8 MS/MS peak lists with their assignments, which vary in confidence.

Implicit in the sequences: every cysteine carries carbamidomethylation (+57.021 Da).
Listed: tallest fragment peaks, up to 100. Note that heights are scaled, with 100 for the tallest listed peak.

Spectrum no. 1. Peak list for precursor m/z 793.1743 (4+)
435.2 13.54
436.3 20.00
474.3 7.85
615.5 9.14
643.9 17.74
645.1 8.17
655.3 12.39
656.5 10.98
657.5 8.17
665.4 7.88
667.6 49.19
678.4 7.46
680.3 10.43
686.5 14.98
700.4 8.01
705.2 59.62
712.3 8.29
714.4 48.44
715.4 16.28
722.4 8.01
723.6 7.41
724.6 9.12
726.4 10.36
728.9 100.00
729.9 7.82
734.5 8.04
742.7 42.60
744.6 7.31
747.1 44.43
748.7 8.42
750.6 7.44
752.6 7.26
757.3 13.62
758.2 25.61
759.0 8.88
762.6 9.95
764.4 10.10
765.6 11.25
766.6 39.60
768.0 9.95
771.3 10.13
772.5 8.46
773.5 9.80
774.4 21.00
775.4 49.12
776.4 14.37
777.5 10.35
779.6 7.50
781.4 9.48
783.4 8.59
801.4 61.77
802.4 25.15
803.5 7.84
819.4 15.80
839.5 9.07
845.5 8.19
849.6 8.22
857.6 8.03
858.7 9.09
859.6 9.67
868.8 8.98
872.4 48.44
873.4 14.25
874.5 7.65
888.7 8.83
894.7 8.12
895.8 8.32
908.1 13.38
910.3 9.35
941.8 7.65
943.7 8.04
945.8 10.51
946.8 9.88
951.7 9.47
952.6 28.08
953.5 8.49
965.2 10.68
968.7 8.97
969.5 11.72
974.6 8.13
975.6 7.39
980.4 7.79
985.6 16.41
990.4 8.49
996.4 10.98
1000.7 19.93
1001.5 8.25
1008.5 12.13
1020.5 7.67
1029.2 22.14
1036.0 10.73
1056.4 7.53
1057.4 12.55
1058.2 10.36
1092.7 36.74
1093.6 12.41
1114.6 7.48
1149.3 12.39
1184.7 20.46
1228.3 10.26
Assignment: ALPIIIDCDPGHDDAIALVLALASPELEVK via the M+1 peak, probable, 90%
Explained intensity: 21%
What each peak is: 714.4 y6, 715.4 y6 M+1, 783.4 y15²⁺ or y7-H2O, 801.4 y7, 872.4 y8, 873.4 y8 M+1, 894.7 b17²⁺, 985.6 y9, 1000.7 b19²⁺, 1056.4 y10, 1092.7 b21²⁺, 1149.3 b22²⁺, 1184.7 b23²⁺, 1228.3 b24²⁺

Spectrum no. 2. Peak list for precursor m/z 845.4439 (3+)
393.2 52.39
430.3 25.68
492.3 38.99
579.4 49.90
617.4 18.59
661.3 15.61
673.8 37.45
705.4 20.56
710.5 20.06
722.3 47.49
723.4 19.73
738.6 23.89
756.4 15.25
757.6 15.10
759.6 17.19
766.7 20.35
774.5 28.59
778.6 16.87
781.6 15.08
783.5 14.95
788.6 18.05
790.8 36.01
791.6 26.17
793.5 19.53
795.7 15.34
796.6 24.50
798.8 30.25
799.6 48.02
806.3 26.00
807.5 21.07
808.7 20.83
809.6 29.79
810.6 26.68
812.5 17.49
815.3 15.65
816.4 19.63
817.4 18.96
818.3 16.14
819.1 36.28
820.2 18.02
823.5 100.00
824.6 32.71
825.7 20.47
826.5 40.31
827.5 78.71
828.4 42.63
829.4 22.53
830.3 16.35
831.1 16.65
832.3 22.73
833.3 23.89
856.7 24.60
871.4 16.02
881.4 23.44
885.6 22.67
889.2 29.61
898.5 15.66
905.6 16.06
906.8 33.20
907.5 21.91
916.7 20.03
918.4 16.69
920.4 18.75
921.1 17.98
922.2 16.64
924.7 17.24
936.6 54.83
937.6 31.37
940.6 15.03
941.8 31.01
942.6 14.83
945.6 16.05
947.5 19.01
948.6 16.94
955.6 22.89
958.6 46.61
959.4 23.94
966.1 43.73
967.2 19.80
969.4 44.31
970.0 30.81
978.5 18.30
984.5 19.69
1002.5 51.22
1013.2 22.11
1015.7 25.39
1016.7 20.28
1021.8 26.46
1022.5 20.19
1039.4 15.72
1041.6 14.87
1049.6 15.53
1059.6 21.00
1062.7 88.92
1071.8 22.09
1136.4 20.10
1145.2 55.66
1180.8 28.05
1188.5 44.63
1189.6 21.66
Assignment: WTSQSALDLGEPLSLITE(+14.02)SVFAR, probable, 90%
Explained intensity: 35%
What each peak is: 393.2 y3, 492.3 y4, 579.4 y5, 661.3 b6, 673.8 y12²⁺, 705.4 y6-NH3, 722.3 y6, 723.4 y6 M+1, 738.6 y13²⁺, 756.4 b7-H2O, 823.5 y7 or y15²⁺, 856.7 b16²⁺, 871.4 b8-H2O, 906.8 b17²⁺, 936.6 y8, 978.5 b18²⁺, 984.5 b9-H2O, 1002.5 b9, 1049.6 y9, 1059.6 b10, 1062.7 b20-H2O²⁺, 1071.8 b20²⁺ or y20-H2O²⁺, 1145.2 b21²⁺, 1180.8 b22²⁺, 1188.5 b11, 1189.6 b11 M+1

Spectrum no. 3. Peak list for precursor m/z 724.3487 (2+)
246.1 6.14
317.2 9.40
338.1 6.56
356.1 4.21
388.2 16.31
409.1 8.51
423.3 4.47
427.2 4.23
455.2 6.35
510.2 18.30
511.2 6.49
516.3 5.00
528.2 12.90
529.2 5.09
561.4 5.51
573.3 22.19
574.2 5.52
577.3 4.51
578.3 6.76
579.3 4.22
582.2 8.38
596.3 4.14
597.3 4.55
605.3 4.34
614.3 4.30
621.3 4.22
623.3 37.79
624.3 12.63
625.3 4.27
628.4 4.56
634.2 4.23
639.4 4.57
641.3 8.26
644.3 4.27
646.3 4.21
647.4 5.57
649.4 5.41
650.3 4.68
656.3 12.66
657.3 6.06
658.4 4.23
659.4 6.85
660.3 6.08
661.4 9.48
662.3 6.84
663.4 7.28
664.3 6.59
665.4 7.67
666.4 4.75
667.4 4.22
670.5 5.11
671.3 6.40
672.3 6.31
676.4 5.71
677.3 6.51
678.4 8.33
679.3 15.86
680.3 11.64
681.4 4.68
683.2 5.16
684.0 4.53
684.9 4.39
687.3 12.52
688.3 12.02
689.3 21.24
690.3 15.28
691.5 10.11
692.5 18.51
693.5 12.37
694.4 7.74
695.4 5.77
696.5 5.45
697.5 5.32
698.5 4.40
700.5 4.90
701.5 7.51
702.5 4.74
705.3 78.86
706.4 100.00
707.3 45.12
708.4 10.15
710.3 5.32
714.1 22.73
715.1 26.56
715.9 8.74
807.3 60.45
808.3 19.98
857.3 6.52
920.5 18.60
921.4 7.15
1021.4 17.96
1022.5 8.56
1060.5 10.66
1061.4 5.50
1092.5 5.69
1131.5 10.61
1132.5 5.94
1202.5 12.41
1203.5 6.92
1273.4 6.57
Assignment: (+26.02)-AGGGSATLSM(+15.99)GQAAAR, favoured, 65%
What each peak is: 246.1 y2, 317.2 y3, 338.1 b5-H2O, 356.1 b5, 388.2 y4, 409.1 b6-H2O, 427.2 b6, 510.2 b7-H2O, 516.3 y5, 528.2 b7, 529.2 b7 M+1, 573.3 y6, 574.2 y6 M+1, 623.3 b8-H2O, 624.3 b8-H2O M+1, 641.3 b8, 710.3 b9-H2O, 807.3 y8, 808.3 y8 M+1, 857.3 b10-H2O, 920.5 y9, 921.4 y9 M+1, 1021.4 y10, 1022.5 y10 M+1, 1060.5 b12, 1061.4 b12 M+1, 1092.5 y11, 1131.5 b13, 1132.5 b13 M+1, 1202.5 b14, 1203.5 b14 M+1

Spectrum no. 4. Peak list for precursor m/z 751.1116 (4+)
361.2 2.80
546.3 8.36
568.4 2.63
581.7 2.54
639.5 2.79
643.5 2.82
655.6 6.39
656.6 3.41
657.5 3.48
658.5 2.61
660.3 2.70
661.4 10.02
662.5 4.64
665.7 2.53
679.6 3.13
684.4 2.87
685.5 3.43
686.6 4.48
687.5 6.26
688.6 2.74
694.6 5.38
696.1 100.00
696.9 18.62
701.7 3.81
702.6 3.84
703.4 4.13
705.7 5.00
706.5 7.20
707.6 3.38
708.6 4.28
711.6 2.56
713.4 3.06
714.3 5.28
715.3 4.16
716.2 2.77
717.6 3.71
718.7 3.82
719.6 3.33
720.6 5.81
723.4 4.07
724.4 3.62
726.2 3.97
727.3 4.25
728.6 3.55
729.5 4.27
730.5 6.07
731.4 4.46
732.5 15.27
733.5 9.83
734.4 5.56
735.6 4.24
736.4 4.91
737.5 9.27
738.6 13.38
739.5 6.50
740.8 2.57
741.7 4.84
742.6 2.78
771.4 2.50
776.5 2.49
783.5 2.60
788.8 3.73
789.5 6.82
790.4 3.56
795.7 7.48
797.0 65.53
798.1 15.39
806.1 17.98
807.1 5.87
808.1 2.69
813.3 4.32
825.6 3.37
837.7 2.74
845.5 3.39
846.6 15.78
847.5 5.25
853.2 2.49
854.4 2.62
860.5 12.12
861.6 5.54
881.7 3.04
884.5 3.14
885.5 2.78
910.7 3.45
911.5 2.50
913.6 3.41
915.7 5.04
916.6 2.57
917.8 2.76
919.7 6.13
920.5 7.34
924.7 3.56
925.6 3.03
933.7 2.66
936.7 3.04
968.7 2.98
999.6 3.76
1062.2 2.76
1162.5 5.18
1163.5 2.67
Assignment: LIEATEGGLDYFTTVPASFQAQDGQWR via the M+1 peak, secure, 98%
Explained intensity: 41%
What each peak is: 361.2 y2, 546.3 y4, 657.5 b6, 661.4 y5, 662.5 y5 M+1, 696.1 y12²⁺, 714.3 b7, 789.5 y6, 790.4 y6 M+1, 797.0 b15-H2O²⁺, 806.1 b15²⁺, 846.6 y15²⁺, 860.5 y7, 861.6 y7 M+1, 884.5 b9, 999.6 b10

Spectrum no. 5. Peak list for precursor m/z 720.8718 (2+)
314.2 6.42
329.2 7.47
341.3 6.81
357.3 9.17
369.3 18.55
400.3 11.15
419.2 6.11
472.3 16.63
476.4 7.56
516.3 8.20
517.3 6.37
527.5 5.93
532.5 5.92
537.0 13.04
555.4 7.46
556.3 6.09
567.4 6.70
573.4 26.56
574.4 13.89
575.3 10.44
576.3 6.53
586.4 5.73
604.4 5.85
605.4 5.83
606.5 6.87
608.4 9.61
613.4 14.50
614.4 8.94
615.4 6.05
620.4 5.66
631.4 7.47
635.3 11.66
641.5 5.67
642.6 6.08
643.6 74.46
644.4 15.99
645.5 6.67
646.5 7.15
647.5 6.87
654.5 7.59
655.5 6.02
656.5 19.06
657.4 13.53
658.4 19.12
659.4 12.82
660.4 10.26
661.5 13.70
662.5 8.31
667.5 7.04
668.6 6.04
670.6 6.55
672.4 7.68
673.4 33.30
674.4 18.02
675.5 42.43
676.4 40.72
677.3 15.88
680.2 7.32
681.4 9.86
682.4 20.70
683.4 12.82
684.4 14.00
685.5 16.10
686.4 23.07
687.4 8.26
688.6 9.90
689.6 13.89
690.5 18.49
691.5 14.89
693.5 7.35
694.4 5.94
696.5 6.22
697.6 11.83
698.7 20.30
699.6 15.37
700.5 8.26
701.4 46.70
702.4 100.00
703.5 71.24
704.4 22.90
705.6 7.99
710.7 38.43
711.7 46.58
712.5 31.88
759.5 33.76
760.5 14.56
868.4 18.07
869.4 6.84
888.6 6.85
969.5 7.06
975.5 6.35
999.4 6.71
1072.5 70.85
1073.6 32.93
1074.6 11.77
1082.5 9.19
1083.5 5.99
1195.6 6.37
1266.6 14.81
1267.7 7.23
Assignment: (+26.02)-EGRPSEGETLIAR, favoured, 70%
What each peak is: 369.3 b3, 472.3 y4, 537.0 y10²⁺, 555.4 y5-H2O, 573.4 y5, 643.6 y12²⁺, 682.4 b6, 684.4 y6-H2O, 702.4 y6, 711.7 prec-H2O²⁺, 759.5 y7, 760.5 y7 M+1, 868.4 b8, 869.4 b8 M+1, 888.6 y8, 969.5 b9, 975.5 y9, 1072.5 y10, 1073.6 y10 M+1, 1082.5 b10, 1083.5 b10 M+1, 1195.6 b11, 1266.6 b12

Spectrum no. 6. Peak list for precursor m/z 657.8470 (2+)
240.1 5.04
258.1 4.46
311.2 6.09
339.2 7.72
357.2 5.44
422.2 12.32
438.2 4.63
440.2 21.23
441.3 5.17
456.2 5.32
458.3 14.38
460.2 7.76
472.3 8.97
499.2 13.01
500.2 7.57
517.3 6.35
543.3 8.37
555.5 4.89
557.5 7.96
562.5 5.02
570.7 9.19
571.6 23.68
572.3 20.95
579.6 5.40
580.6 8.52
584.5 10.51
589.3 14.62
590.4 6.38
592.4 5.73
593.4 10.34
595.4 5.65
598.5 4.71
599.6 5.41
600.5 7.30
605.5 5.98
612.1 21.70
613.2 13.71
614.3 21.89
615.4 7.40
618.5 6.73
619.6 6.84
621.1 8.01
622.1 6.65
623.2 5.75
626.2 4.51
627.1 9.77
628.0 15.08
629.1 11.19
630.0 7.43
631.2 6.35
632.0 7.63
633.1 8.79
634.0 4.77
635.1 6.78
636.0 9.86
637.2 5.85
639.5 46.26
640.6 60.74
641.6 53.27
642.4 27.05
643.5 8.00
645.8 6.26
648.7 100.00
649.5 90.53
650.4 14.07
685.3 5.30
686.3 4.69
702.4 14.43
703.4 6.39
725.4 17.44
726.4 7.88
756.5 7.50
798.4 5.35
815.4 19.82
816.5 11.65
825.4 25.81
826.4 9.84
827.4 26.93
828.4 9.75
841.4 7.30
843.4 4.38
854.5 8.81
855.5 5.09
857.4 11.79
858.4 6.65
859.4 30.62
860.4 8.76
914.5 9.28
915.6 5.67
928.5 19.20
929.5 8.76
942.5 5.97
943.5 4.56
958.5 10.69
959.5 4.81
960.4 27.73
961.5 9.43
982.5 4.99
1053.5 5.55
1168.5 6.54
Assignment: AEAQ(+0.98)VIIEQANK, uncertain, 45% or AEAQVIIEQANK via the M+1 peak, uncertain, 40% or AEAQVIIEQAN(+0.98)K, outside chance, 10%
What each peak is for the first candidate: 460.2 y4, 472.3 a5, 572.3 y5-NH3, 589.3 y5, 590.4 y5 M+1, 595.4 b6-H2O, 648.7 prec-H2O²⁺, 685.3 y6-NH3, 702.4 y6, 703.4 y6 M+1, 798.4 y7-NH3, 815.4 y7, 816.5 y7 M+1, 914.5 y8, 915.6 y8 M+1, 1168.5 b11

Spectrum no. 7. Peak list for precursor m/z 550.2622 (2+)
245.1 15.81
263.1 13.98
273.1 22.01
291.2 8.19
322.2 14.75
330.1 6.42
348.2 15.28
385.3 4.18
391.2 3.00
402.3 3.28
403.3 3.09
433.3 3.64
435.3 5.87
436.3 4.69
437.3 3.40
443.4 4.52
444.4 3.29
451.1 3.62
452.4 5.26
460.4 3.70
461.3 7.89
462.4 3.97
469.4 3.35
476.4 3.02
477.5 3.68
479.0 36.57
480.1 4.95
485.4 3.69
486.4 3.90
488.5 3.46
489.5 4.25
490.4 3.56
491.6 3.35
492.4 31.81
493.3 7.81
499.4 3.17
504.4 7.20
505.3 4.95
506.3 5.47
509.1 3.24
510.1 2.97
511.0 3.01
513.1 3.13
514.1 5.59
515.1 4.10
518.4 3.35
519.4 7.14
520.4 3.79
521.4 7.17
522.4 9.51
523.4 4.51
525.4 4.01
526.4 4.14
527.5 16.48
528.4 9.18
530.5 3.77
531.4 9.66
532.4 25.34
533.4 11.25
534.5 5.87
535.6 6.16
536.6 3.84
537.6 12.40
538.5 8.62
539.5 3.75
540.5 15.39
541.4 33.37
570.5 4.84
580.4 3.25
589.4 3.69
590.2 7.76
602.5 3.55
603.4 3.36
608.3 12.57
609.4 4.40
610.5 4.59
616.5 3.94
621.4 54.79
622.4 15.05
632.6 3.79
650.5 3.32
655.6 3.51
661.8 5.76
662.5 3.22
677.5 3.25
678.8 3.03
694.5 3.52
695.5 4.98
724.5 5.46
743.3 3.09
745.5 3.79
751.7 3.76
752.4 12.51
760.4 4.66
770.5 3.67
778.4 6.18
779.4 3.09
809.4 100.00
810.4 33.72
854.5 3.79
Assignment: (+42.01)-TFGMEGLFR, probable, 90%
Explained intensity: 53%
What each peak is: 263.1 a2, 273.1 b2-H2O, 291.2 b2, 322.2 y2, 330.1 b3-H2O, 348.2 b3, 435.3 y3, 461.3 b4-H2O, 479.0 y8²⁺, 492.4 y4, 493.3 y4 M+1, 541.4 prec-H2O²⁺, 590.2 b5-H2O, 608.3 b5, 609.4 b5 M+1, 621.4 y5, 622.4 y5 M+1, 752.4 y6, 760.4 b7-H2O, 778.4 b7, 779.4 b7 M+1, 809.4 y7, 810.4 y7 M+1

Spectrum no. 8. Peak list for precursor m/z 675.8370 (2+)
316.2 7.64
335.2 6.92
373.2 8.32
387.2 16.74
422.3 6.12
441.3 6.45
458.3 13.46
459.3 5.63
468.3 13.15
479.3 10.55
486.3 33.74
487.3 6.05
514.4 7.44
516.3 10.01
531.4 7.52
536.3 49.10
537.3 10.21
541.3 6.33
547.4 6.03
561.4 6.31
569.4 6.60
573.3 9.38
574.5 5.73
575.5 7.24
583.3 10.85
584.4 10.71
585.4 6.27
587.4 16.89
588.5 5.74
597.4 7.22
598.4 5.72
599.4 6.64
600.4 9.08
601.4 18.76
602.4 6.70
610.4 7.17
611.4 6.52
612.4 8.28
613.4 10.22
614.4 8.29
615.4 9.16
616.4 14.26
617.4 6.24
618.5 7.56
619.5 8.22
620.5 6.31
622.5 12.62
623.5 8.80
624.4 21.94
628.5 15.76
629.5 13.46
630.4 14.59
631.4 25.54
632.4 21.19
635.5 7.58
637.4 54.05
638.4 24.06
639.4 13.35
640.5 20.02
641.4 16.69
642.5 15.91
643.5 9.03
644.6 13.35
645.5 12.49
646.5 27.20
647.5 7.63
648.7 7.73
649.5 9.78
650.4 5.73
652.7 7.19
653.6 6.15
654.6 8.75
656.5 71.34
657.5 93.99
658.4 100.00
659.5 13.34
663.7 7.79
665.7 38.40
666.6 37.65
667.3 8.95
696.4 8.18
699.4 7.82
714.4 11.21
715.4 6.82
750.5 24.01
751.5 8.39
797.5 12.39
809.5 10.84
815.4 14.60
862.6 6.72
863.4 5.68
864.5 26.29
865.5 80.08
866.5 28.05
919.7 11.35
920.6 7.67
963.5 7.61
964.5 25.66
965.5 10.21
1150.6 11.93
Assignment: LSDAVN(+0.98)LTGGSSTK, secure, 99%
Explained intensity: 35%
What each peak is: 316.2 b3, 335.2 y3, 387.2 b4, 422.3 y4, 458.3 a5, 468.3 b5-H2O, 479.3 y5, 486.3 b5, 487.3 b5 M+1, 536.3 y6, 537.3 y6 M+1, 573.3 a6, 583.3 b6-H2O, 601.4 b6, 602.4 b6 M+1, 637.4 y7, 638.4 y7 M+1, 696.4 b7-H2O, 714.4 b7, 715.4 b7 M+1, 750.5 y8, 751.5 y8 M+1, 797.5 b8-H2O, 815.4 b8, 865.5 y9, 866.5 y9 M+1, 964.5 y10, 965.5 y10 M+1, 1150.6 y12

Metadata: Cleavage enzyme: trypsin. Tandem mass spectra were obtained on LTQ Orbitrap Velos. Fragment m/z values are accurate only to about 0.5.